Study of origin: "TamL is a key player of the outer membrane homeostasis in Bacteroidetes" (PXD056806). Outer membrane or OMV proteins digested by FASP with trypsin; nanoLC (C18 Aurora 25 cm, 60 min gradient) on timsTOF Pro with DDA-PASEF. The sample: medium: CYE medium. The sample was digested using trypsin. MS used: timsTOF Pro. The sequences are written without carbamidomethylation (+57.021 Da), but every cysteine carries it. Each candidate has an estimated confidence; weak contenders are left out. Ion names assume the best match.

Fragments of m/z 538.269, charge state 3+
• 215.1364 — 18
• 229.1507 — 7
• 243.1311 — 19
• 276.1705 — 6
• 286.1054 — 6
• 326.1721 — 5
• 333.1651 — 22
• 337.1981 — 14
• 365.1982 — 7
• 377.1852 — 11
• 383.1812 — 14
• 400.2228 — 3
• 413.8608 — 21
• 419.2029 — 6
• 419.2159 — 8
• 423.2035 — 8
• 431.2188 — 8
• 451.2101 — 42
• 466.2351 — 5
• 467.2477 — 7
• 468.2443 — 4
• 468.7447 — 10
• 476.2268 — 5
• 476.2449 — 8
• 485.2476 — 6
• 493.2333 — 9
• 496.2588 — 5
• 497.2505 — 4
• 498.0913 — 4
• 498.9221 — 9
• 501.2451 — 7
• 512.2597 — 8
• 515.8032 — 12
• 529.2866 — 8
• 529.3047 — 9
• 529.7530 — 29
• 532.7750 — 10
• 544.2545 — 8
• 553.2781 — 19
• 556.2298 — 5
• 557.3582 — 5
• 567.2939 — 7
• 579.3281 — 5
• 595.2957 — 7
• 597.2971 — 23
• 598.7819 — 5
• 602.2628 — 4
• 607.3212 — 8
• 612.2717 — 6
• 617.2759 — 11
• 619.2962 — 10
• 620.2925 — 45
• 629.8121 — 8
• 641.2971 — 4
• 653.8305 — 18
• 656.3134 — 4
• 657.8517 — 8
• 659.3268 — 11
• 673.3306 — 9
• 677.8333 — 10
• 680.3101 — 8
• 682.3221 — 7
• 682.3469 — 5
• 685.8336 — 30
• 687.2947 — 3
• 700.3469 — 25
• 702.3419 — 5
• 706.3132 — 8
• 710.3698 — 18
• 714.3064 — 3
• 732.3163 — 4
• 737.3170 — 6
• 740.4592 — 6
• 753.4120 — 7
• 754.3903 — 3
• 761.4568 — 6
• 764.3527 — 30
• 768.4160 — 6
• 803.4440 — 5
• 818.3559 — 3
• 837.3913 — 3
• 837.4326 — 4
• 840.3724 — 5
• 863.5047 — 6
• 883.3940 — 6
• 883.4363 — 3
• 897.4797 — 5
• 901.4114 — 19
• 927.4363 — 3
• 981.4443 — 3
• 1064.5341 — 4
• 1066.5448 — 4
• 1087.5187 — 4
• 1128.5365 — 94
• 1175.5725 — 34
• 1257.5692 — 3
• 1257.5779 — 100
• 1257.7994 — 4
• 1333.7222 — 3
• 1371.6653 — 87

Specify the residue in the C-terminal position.
Residue: arginine (R).

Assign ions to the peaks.
276.1705  y(2) +TR
423.2035  y(3) +M[+15.9949]
617.2759  y(5) +GH
764.3527  y(6) +F
901.4114  y(7) +H
451.2101  y(7)++
1128.5365  y(10) +AGV
1257.5779  y(11) +E
685.8336  y(12)++ +L
243.1311  b(2) +EL
883.3940  y(7)-H2O
1064.5341  y(10)-CH4SO
620.2925  y(11)-H2O++
467.2477  b(4)-H2O
215.1364  a(2)

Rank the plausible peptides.
ELLEAGVHFGHM[+15.9949]TR
Est. probability: 99%